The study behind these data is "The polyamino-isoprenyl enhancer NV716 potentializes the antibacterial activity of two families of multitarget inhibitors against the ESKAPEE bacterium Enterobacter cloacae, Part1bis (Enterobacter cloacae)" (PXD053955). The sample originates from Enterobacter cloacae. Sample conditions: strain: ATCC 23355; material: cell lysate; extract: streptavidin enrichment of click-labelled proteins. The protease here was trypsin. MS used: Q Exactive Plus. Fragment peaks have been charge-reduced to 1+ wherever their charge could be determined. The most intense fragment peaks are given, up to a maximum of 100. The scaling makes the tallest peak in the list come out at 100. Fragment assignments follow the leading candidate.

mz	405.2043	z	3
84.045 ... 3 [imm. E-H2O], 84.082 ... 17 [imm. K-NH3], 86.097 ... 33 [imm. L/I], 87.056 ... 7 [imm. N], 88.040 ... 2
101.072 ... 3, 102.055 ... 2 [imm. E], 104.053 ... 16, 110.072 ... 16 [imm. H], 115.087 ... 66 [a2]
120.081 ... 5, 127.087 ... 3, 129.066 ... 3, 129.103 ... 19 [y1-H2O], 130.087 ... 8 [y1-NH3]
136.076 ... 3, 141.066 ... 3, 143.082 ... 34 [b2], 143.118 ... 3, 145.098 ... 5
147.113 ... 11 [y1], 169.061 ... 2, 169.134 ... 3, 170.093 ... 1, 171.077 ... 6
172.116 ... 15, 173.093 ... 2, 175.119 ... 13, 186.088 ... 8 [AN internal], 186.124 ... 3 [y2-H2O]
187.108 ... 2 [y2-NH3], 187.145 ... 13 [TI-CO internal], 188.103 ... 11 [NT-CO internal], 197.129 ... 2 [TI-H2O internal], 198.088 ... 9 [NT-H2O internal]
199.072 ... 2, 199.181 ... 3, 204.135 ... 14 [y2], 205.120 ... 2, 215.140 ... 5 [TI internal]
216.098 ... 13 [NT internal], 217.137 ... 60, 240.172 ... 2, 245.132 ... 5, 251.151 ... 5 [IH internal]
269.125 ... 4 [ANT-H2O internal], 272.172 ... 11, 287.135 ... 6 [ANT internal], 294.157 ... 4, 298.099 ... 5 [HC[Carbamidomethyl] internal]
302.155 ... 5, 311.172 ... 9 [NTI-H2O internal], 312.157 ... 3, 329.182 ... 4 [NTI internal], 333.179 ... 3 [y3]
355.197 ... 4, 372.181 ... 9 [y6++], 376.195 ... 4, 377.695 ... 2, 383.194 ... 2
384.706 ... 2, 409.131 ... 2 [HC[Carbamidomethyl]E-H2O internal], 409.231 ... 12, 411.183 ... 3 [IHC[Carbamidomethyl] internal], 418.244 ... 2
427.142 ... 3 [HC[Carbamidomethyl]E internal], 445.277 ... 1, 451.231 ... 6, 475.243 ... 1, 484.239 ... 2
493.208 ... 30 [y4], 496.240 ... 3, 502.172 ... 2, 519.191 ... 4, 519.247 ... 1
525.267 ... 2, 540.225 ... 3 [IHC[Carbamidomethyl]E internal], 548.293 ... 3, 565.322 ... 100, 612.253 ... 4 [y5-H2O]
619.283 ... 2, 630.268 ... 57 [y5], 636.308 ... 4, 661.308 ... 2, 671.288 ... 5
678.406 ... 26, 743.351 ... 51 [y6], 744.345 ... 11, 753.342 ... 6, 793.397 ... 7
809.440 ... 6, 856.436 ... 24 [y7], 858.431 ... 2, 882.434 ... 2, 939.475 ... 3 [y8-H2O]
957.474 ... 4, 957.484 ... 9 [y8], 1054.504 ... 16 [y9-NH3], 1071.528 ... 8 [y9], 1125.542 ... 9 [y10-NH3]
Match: AANTIIHC[Carbamidomethyl]EGK
Assignment confidence: very strong
Modifications: carbamidomethylation on C8
Chemical formula: C50H84N16O17S
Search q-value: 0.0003